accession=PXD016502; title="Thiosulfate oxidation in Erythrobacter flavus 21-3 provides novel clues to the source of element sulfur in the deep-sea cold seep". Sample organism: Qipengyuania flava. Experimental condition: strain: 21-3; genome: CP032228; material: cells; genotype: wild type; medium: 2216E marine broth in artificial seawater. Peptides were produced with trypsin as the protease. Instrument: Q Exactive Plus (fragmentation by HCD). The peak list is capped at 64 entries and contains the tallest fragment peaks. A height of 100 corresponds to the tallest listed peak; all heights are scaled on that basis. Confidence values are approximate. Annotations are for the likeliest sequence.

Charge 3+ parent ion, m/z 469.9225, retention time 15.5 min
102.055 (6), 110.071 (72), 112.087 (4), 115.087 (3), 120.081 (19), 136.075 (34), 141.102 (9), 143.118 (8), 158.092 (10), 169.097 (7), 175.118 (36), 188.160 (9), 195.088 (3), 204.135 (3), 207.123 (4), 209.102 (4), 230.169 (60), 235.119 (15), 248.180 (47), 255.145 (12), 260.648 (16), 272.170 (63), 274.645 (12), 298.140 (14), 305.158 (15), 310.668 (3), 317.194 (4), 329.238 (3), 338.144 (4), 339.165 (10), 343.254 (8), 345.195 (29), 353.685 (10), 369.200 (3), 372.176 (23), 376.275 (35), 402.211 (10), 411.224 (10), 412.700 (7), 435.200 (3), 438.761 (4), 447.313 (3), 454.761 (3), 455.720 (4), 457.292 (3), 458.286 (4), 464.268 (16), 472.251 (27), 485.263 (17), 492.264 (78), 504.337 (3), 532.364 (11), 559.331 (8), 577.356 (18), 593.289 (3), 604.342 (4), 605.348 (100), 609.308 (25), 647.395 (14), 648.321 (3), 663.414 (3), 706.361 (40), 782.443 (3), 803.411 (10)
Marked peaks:
mz,ion
175.12,y1
272.17,y2
472.25,y4
609.31,y5
305.16,y5++
706.36,y6
353.69,y6++
803.41,y7
402.21,y7++
345.20,b1
492.26,b2
605.35,b3
158.09,y1-NH3
255.15,y2-NH3
464.27,a2
577.36,a3
207.12,internal PH-CO
209.10,internal HA
235.12,internal PH
298.14,internal AEP
338.14,internal HAE
435.20,internal PHAE
102.06,imm E
110.07,imm H
112.09,imm R-NH3
120.08,imm F
230.17,whole tag
Proposed peptide: (tmt)-DFLPPHAEPR
Confidence: 99%
PTMs: a TMT 6/10/11-plex tag on the N-terminus; Monoisotopic mass: 1406.7509 Da; Precursor mass error: -3.7 ppm; Neutral mass: 1406.746 Da; Order not shown by the fragments: A7-E8